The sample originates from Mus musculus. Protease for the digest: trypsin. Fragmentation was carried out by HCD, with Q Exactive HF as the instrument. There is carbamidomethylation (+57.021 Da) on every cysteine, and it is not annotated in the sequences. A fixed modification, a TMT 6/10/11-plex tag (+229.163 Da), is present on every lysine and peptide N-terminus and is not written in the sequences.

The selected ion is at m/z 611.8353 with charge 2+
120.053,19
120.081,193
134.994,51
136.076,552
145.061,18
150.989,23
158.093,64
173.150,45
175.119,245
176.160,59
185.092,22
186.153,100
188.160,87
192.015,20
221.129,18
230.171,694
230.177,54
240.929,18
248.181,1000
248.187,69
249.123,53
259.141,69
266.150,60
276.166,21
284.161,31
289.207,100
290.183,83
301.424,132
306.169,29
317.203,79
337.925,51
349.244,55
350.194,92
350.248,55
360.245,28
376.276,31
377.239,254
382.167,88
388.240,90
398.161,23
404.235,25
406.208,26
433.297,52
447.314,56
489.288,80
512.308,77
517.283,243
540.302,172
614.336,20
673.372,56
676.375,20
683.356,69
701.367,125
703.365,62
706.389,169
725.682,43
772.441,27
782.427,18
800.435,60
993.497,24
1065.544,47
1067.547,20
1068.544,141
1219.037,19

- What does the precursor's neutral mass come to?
  The neutral mass is 1221.656 Da, from (m/z − 1.00728) × 2.

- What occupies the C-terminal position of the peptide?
  The residue is arginine (R).

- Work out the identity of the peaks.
  y1 +R 175.12 | y2 +T 276.17 | y6 706.39 | b1 +S 317.20 | b2 +A 388.24 | b3 +E 517.28 | b4 +P 614.34 | b5 +S 701.37 | b6 +V 800.44 | y1-NH3 158.09 | y2-NH3 259.14 | y3-NH3 406.21 | b5-H2O 683.36 | b6-H2O 782.43 | a1 289.21 | a2 360.25 | a3 489.29 | a5 673.37 | a6 772.44 | int PSV-H2O 266.15 | int PSV 284.16 | immonium F 120.08 | intact tag 230.17

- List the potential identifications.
  * SAEPSVFTR	secure

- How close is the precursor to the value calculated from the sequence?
  The expected m/z is 611.8351, making the error +0.3 ppm.

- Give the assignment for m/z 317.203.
  The annotation at m/z 317.203 is b1, which stands for the first residue (S), charge 1+.

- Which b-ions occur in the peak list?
  b1, b2, b3, b4, b5 and b6.

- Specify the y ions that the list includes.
  y1, y2 and y6.